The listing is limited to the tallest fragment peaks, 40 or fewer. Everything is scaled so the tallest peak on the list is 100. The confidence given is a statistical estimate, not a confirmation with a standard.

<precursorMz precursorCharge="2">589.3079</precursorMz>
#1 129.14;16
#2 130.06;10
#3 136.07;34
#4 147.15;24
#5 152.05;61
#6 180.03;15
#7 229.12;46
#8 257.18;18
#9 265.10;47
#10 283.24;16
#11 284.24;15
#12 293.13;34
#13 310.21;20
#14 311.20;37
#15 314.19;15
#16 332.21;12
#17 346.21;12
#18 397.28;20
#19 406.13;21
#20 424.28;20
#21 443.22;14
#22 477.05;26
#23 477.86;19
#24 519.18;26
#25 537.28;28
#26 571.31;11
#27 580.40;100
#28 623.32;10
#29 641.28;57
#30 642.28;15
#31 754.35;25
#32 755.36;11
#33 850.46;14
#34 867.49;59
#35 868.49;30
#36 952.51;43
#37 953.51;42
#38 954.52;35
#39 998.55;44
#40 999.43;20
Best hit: [+42.0106]-HMLLPFSYK, probability 85%
Calculated monoisotopic mass: 1176.6002 Da; Bond coverage: 7 of 8; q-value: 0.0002; Source protein: Apolipoprotein Bb, tandem duplicate 1 isoform X1 (apobb.1, A0A8M2B7H0); Protein positions: 245-253; Measured neutral mass: 1176.601 Da
Peak annotations:
#1 129.14;16 y1-H2O
#2 130.06;10 ?
#3 136.07;34 Y immonium
#4 147.15;24 y1
#5 152.05;61 a1
#6 180.03;15 b1
#7 229.12;46 ?
#8 257.18;18 ?
#9 265.10;47 ?
#10 283.24;16 a2
#11 284.24;15 ?
#12 293.13;34 b2-H2O
#13 310.21;20 y2
#14 311.20;37 b2
#15 314.19;15 ?
#16 332.21;12 ?
#17 346.21;12 ?
#18 397.28;20 y3
#19 406.13;21 b3-H2O
#20 424.28;20 b3
#21 443.22;14 ?
#22 477.05;26 ?
#23 477.86;19 ?
#24 519.18;26 ?
#25 537.28;28 b4
#26 571.31;11 ?
#27 580.40;100 prec-H2O++
#28 623.32;10 y5-H2O
#29 641.28;57 y5
#30 642.28;15 y5 M+1
#31 754.35;25 y6
#32 755.36;11 y6 M+1
#33 850.46;14 b7-H2O or y7-NH3
#34 867.49;59 y7
#35 868.49;30 ?
#36 952.51;43 ?
#37 953.51;42 ?
#38 954.52;35 ?
#39 998.55;44 y8
#40 999.43;20 y8 M+1

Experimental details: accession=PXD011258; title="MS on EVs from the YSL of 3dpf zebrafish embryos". The origin of the sample is Danio rerio. For digestion, trypsin was used. For these measurements the instrument was LTQ Orbitrap and fragmentation was done by HCD. Low-resolution MS/MS; allow 0.5 m/z on fragment masses.